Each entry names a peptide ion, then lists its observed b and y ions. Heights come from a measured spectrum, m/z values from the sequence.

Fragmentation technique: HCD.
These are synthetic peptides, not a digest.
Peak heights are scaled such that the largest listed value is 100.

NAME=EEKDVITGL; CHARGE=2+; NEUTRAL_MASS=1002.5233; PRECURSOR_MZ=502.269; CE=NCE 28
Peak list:
1. 189.123 100% <y2>
2. 290.171 55% <y3>
3. 132.102 49% <y1>
4. 714.367 22% <b6>
5. 601.283 21% <b5>
6. 815.415 14% <b7>
7. 872.436 12% <b8>
8. 745.445 9% <y7>
9. 502.214 7% <b4>
10. 403.255 3% <y4>
11. 259.092 3% <b2>
12. 387.187 2% <b3>
13. 436.722 1% <b8 2+>
14. 874.488 1% <y8>
15. 408.211 1% <b7 2+>
//

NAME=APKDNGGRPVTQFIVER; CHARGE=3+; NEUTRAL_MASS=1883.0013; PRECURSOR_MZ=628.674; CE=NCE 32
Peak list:
1. 794.416 100% <y14 2+>
2. 858.463 61% <y15 2+>
3. 736.902 53% <y13 2+>
4. 175.119 22% <y1>
5. 679.881 18% <y12 2+>
6. 169.097 14% <b2>
7. 906.989 9% <y16 2+>
8. 1088.610 7% <y9>
9. 663.382 6% <y5>
10. 611.320 5% <b12 2+>
11. 892.489 5% <y7>
12. 684.855 5% <b13 2+>
13. 791.441 4% <y6>
14. 412.219 4% <b4>
15. 297.192 4% <b3>
16. 741.397 4% <b14 2+>
17. 398.707 3% <b8 2+>
18. 516.314 3% <y4>
19. 651.370 3% <y11 2+>
20. 403.230 3% <y3>
21. 544.809 3% <y9 2+>
22. 526.262 2% <b5>
//

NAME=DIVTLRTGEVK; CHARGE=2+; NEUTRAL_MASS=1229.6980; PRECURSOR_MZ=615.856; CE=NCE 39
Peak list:
1. 903.526 100% <y8>
2. 1002.594 92% <y9>
3. 985.531 88% <b9>
4. 229.118 65% <b2>
5. 147.113 47% <y1>
6. 246.181 31% <y2>
7. 802.478 26% <y7>
8. 856.489 18% <b8>
9. 501.801 13% <y9 2+>
10. 689.394 12% <y6>
11. 533.293 8% <y5>
12. 328.187 8% <b3>
13. 429.234 7% <b4>
14. 698.420 6% <b6>
15. 1084.600 6% <b10>
16. 452.267 5% <y8 2+>
17. 432.245 3% <y4>
18. 558.343 2% <y10 2+>
19. 799.467 2% <b7>
//

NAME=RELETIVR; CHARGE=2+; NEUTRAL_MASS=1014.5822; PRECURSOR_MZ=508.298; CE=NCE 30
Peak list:
1. 175.119 100% <y1>
2. 742.409 54% <b6>
3. 841.478 50% <b7>
4. 859.488 36% <y7>
5. 629.325 28% <b5>
6. 730.446 27% <y6>
7. 488.319 23% <y4>
8. 528.278 19% <b4>
9. 617.362 8% <y5>
10. 286.151 5% <b2>
11. 274.187 4% <y2>
12. 387.271 2% <y3>
13. 399.235 2% <b3>
//

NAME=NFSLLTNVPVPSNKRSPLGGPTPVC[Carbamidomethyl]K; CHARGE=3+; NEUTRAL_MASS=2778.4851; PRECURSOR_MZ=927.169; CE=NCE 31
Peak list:
1. 946.015 100% <y18 2+>
2. 847.954 48% <y16 2+>
3. 262.119 47% <b2>
4. 1103.094 39% <y21 2+>
5. 1159.636 25% <y22 2+>
6. 1052.570 20% <y20 2+>
7. 503.265 20% <y4>
8. 349.151 17% <b3>
9. 307.143 17% <y2>
10. 995.549 16% <y19 2+>
11. 1259.694 13% <y24 2+>
12. 462.235 11% <b4>
13. 889.478 9% <b8>
14. 1216.178 9% <y23 2+>
15. 575.319 8% <b5>
16. 1694.901 5% <y16>
17. 676.366 5% <b6>
18. 758.387 5% <y7>
19. 815.408 4% <y8>
20. 928.492 3% <y9>
21. 897.488 3% <y17 2+>
22. 790.409 3% <b7>
23. 834.465 3% <b15 2+>
24. 701.365 2% <y6>
25. 1891.022 2% <y18>
26. 147.113 2% <y1>
27. 1025.545 2% <y10>
28. 1112.577 2% <y11>
29. 1268.678 2% <y12>
30. 986.531 2% <b9>
31. 799.428 1% <y15 2+>
32. 634.843 1% <y12 2+>
33. 755.912 1% <y14 2+>
34. 406.212 1% <y3>
//

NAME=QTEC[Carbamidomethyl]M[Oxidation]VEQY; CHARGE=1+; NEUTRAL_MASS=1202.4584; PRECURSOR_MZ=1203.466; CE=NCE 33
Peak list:
1. 666.222 100% <b5>
2. 359.156 83% <b3>
3. 519.187 67% <b4>
4. 230.114 56% <b2>
5. 765.291 46% <b6>
6. 894.333 45% <b7>
7. 310.140 30% <y2>
//

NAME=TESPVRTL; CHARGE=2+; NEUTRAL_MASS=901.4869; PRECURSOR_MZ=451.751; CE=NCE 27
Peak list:
1. 672.404 100% <y6>
2. 231.098 47% <b2>
3. 585.372 43% <y5>
4. 336.706 15% <y6 2+>
5. 293.190 12% <y5 2+>
6. 318.130 11% <b3>
7. 488.319 5% <y4>
8. 801.446 4% <y7>
9. 389.251 4% <y3>
10. 132.102 4% <y1>
11. 233.150 1% <y2>
12. 771.400 1% <b7>
13. 670.352 1% <b6>
14. 386.203 1% <b7 2+>
//

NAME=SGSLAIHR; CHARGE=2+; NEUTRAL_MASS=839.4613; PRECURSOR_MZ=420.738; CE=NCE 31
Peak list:
1. 496.299 100% <y4>
2. 175.119 48% <y1>
3. 425.262 37% <y3>
4. 312.178 30% <y2>
5. 232.093 27% <b3>
6. 145.061 19% <b2>
7. 696.415 19% <y6>
8. 753.437 9% <y7>
9. 305.195 9% <y5 2+>
10. 377.222 8% <y7 2+>
11. 248.653 7% <y4 2+>
//

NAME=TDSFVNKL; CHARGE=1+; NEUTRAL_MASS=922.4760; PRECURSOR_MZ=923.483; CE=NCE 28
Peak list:
1. 374.240 100% <y3>
2. 707.409 70% <y6>
3. 550.251 60% <b5>
4. 451.182 48% <b4>
5. 260.197 38% <y2>
6. 664.294 33% <b6>
7. 304.114 31% <b3>
8. 473.308 28% <y4>
9. 620.377 22% <y5>
//

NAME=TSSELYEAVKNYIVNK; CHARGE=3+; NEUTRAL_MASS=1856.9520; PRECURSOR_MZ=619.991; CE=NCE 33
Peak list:
1. 261.156 100% <y2>
2. 189.087 94% <b2>
3. 147.113 76% <y1>
4. 835.443 75% <y14 2+>
5. 670.864 56% <y11 2+>
6. 727.406 55% <y12 2+>
7. 360.224 47% <y3>
8. 750.414 32% <y6>
9. 589.332 27% <y10 2+>
10. 878.959 23% <y15 2+>
11. 791.927 21% <y13 2+>
12. 473.308 19% <y4>
13. 1048.615 18% <y9>
14. 1177.658 16% <y10>
15. 524.811 13% <y9 2+>
16. 977.578 12% <y8>
17. 636.372 10% <y5>
18. 439.758 8% <y7 2+>
19. 131.081 5% <y2 2+>
//

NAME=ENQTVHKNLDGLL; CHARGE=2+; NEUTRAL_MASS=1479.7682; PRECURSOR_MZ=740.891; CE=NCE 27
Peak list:
1. 675.344 100% <b12 2+>
2. 590.291 61% <b10 2+>
3. 909.515 53% <y8>
4. 618.802 28% <b11 2+>
5. 772.456 24% <y7>
6. 709.326 19% <b6>
7. 1109.631 16% <y10>
8. 1064.548 14% <b9>
9. 473.199 14% <b4>
10. 372.151 14% <b3>
11. 1008.584 13% <y9>
12. 676.370 13% <y12 2+>
13. 1179.575 10% <b10>
14. 244.093 10% <b2>
15. 532.778 9% <b9 2+>
16. 837.421 9% <b7>
17. 245.186 9% <y2>
18. 572.267 9% <b5>
19. 1236.597 6% <b11>
20. 132.102 6% <y1>
21. 951.464 6% <b8>
22. 530.318 4% <y5>
23. 302.207 4% <y3>
24. 417.234 4% <y4>
25. 476.236 3% <b8 2+>
26. 1349.681 2% <b12>
27. 455.261 1% <y8 2+>
//

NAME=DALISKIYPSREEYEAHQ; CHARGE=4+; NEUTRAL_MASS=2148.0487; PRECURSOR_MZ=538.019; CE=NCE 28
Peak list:
1. 655.002 100% <y16 3+>
2. 617.307 86% <y15 3+>
3. 623.278 74% <y10 2+>
4. 579.613 52% <y14 3+>
5. 147.076 49% <y1>
6. 187.071 35% <b2>
7. 704.810 30% <y11 2+>
8. 761.352 22% <y12 2+>
9. 300.155 17% <b3>
10. 868.916 15% <y14 2+>
11. 741.451 12% <b7>
12. 550.602 10% <y13 3+>
13. 415.855 9% <y10 3+>
14. 500.271 6% <b5>
15. 284.135 6% <y2>
16. 413.239 5% <b4>
17. 355.172 5% <y3>
18. 825.400 5% <y13 2+>
19. 678.681 4% <y17 3+>
20. 574.752 4% <y9 2+>
21. 470.209 2% <y11 3+>
//

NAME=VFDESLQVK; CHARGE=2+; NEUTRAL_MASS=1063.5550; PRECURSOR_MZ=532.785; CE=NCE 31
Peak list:
1. 818.425 100% <y7>
2. 965.494 31% <y8>
3. 247.144 28% <b2>
4. 147.113 24% <y1>
5. 703.398 22% <y6>
6. 574.356 14% <y5>
7. 362.171 10% <b3>
8. 244.166 10% <y4 2+>
9. 487.324 8% <y4>
10. 483.251 7% <y8 2+>
11. 374.240 6% <y3>
12. 246.181 6% <y2>
//